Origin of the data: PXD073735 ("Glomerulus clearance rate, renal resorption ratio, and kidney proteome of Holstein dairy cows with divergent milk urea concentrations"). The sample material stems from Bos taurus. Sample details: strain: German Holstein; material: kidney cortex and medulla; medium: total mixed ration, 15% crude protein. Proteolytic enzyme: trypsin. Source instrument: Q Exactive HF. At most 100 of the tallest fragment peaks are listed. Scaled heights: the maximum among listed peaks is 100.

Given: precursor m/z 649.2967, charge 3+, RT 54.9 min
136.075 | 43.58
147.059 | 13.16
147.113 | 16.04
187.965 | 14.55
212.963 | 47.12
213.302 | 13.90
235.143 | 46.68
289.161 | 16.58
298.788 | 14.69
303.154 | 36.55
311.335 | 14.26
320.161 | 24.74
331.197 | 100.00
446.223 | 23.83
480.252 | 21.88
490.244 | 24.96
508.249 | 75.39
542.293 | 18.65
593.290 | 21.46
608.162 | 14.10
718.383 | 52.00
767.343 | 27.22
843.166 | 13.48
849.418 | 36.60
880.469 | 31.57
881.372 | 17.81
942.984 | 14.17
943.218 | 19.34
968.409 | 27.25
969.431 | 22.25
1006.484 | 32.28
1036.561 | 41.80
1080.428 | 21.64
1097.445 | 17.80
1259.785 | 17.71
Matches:
- EAHGLPIMESNC[Propionamide]FDPSK (confident)
Molecular formula: C83H128N22O28S2
Theoretical neutral mass: 1944.8710 Da
Backbone bonds with an ion: 11 of 16
From protein: NADH dehydrogenase [ubiquinone] 1 beta subcomplex subunit 11, mitochondrial (NDUFB11, Q8HXG5)
Taxon: Bos taurus
Neutral mass: 1944.868 Da
Identified fragments: y(1) = 147.113, y(3) = 331.197, y(4) = 446.223, y(5) = 593.290, y(6) = 767.343, y(7) = 881.372, y(8) = 968.409, y(9) = 1097.445, b(5) = 508.249, b(6)^2+ = 303.154, b(7) = 718.383, b(8) = 849.418, y(9)-NH3 = 1080.428, b(5)-H2O = 490.244, a(5) = 480.252